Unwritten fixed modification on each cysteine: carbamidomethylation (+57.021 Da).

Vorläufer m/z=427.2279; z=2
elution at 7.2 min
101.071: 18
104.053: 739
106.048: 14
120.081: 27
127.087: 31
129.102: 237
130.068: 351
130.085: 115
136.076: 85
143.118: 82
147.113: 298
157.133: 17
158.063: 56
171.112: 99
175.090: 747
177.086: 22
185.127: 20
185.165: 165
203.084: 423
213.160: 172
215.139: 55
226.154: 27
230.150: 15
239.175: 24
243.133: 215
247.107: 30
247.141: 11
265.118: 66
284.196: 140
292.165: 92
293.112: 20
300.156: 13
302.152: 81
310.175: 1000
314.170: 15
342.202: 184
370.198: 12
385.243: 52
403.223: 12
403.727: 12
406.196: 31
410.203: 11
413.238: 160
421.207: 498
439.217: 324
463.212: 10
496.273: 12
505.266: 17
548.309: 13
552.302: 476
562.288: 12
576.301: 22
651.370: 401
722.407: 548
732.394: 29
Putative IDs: {"MAVIEYK": "confident, 99%"}
Chemical formula: C39H64N8O11S; Calculated monoisotopic mass: 852.4415 Da; Mass error: -0.3 ppm; Bond coverage: 6 of 6; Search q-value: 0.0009; Measured neutral mass: 852.441 Da
Ions assigned: 147.113 is y1; 310.175 is y2; 439.217 is y3; 552.302 is y4; 651.370 is y5; 722.407 is y6; 203.084 is b2; 302.152 is b3; 129.102 is y1-H2O; 130.085 is y1-NH3; 292.165 is y2-H2O; 421.207 is y3-H2O; 175.090 is a2; 143.118 is internal AV-CO; 171.112 is internal AV; 185.165 is internal VI-CO; 213.160 is internal VI; 215.139 is internal IE-CO; 243.133 is internal IE; 265.118 is internal EY-CO; 284.196 is internal AVI; 293.112 is internal EY; 342.202 is internal VIE; 406.196 is internal IEY; 413.238 is internal AVIE; 505.266 is internal VIEY; 104.053 is imm M; 136.076 is imm Y

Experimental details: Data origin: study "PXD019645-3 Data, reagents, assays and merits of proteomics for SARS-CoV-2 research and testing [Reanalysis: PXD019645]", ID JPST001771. Experimental condition: material: cells. Protease for the digest: trypsin. MS/MS acquired on Orbitrap Fusion Lumos.